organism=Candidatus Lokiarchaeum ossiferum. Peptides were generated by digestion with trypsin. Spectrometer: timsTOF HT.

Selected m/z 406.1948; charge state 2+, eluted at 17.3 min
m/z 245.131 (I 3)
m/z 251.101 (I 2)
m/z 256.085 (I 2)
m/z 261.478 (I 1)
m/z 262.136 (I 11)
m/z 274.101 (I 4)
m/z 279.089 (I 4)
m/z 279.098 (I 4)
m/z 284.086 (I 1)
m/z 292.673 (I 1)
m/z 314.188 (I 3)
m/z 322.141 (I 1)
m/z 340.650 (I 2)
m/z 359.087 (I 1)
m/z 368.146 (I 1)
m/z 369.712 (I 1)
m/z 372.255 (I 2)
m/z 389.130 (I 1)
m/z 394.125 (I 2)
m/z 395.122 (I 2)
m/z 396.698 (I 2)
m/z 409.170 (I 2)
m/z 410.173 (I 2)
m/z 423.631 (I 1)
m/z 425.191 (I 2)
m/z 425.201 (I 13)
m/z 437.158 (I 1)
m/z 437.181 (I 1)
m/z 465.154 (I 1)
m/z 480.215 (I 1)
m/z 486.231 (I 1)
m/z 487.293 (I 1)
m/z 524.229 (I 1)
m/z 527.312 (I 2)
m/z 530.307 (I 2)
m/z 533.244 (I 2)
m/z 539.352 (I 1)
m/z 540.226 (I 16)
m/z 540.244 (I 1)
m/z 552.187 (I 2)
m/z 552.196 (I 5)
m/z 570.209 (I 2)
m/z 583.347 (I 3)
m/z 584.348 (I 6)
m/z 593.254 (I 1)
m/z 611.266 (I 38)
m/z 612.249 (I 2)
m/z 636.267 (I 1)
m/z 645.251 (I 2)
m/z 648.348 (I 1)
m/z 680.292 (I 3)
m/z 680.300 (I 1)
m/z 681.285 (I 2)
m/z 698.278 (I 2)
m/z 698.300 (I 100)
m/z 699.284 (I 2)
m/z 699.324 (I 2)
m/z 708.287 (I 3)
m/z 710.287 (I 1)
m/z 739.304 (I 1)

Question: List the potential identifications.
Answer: ISADYDK
Reliability: 99%

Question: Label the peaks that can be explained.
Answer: 698.300 -> y6+ | 611.266 -> y5+ | 540.226 -> y4+ | 425.201 -> y3+ | 262.136 -> y2+ | 274.101 -> internal SAD | 279.098 -> internal DY | 680.292 -> y6-H2O+ | 394.125 -> internal DYD | 251.101 -> internal DY-CO | 340.650 -> y6-H2O++ | 681.285 -> y6-NH3+ | 593.254 -> y5-H2O+

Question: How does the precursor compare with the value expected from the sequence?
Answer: Compared with the calculated m/z (406.1953), the error amounts to -1.1 ppm.

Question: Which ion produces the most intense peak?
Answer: The signal at m/z 698.300 is annotated y6+: the last 6 residues (SADYDK), charge 1+.

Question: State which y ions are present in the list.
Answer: y2, y3, y4, y5 and y6.

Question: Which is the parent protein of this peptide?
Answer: Formate dehydrogenase subunit beta (NEF87_000179, A0ABY6HMU2), residues 227 to 233.